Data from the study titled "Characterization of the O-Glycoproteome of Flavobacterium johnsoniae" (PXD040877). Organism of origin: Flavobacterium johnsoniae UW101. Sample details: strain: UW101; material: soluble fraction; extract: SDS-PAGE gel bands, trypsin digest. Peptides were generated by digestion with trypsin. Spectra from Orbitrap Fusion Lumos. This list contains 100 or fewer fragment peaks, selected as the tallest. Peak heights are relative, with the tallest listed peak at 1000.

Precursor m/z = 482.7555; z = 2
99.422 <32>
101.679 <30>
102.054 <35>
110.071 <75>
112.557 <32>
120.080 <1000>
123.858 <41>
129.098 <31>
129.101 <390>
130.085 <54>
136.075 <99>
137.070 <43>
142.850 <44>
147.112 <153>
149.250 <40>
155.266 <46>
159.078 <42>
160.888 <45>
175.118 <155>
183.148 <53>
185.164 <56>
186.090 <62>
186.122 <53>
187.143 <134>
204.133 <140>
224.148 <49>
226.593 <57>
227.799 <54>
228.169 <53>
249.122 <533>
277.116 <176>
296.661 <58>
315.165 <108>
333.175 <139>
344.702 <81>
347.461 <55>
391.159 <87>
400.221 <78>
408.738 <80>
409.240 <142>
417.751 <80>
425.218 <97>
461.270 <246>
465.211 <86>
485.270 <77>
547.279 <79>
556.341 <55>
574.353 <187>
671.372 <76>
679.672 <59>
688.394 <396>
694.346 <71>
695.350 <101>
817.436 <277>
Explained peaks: 120.08 (imm F) | 249.12 (a2) | 688.39 (y6) | 129.10 (y1-H2O) | 817.44 (y7) | 461.27 (y4) | 574.35 (y5) | 277.12 (b2) | 147.11 (y1) | 204.13 (y2) | 333.18 (y3) | 315.17 (y3-H2O) | 391.16 (b3) | 344.70 (y6^2) | 400.22 (y7-H2O^2) | 485.27 (int(ENLK)) | 671.37 (y6-NH3) | 556.34 (y5-H2O) | 130.09 (y1-NH3) | 186.12 (y2-H2O) | 102.05 (imm E)
Top hit: FENLKEGK
Confidence: 0.99
Elemental formula: C43H69N11O14
Error: -6.3 ppm
Explained intensity: 67%
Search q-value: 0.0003
Protein: Hypothetical lipoprotein (Fjoh_0663, A5FM71)
Protein positions: 194-201
Organism: Flavobacterium johnsoniae
Observed mass: 963.496 Da